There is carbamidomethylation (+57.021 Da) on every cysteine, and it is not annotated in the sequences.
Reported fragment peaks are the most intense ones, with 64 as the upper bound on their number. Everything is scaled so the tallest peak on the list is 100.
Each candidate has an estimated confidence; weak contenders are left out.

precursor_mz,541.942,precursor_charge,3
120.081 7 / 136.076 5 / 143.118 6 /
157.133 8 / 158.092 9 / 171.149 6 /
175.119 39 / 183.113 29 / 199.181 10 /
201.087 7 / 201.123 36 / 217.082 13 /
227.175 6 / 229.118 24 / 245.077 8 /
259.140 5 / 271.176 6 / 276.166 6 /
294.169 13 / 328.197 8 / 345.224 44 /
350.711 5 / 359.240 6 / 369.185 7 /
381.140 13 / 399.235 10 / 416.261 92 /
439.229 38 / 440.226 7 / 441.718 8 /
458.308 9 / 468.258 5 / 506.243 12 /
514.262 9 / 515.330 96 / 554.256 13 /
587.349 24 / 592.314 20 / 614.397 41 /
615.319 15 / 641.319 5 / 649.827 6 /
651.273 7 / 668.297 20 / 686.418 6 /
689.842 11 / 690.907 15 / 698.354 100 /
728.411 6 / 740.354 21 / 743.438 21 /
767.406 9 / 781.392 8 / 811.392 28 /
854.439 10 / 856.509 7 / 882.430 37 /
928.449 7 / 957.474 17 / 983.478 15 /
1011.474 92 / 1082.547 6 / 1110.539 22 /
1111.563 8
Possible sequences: {"LDPDRVFLNDYTR": "confident, 99%"}
Modified residues: none
Intensity explained: 34%
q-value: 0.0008
Protein: L-gulono-1,4-lactone dehydrogenase (Rv1771, P9WIT3)
Organism: Mycobacterium tuberculosis
Precursor neutral mass: 1622.804 Da
Explained peaks:
  120.081 imm(F)
  136.076 imm(Y)
  158.092 y1-NH3
  175.119 y1
  201.123 a2
  229.118 b2
  259.140 y2-NH3
  276.166 y2
  369.185 internal PDR
  439.229 y3
  440.226 y3 13C
  468.258 internal PDRV
  514.262 y8²⁺
  554.256 y4
  592.314 y9²⁺
  615.319 internal PDRVF
  641.319 y10-NH3²⁺
  649.827 y10²⁺
  651.273 y5-NH3
  668.297 y5
  689.842 y11-NH3²⁺
  698.354 y11²⁺
  728.411 internal PDRVFL
  928.449 y7
Another precursor seems to contribute: DELRPEAAEVVAGLR [z=3] - b2 245.077, y3 345.224, y4 416.261, y5 515.330, y6 614.397, b6 740.354, y7 743.438, b7 811.392, b8 882.430, b9 1011.474, b10 1110.539

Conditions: Species: Mycobacterium tuberculosis TBR27. Experimental condition: material: inner membrane domain fraction; medium: Middlebrook 7H9 with OADC. Digestion protease: trypsin. Acquisition was done on Q Exactive.